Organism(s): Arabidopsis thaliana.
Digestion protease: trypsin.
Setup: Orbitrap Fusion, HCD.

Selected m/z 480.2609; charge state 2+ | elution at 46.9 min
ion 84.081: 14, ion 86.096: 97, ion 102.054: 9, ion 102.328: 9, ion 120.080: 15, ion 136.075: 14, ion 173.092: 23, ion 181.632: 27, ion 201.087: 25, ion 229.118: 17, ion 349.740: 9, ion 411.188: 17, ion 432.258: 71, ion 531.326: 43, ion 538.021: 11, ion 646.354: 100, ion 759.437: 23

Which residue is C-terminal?
Arginine, written R.

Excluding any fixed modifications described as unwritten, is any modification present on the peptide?
None.

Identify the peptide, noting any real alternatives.
EAIDVGLSR
Probability: 0.99
Next best: none close

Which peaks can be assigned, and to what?
646.354 is y6, 86.096 is imm(L/I), 432.258 is y4, 531.326 is y5, 201.087 is b2, 173.092 is a2, 759.437 is y7, 229.118 is ID internal, 411.188 is b4-18, 102.054 is a1

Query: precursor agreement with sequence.
With a calculated m/z of 480.2615, the error comes to -1.2 ppm.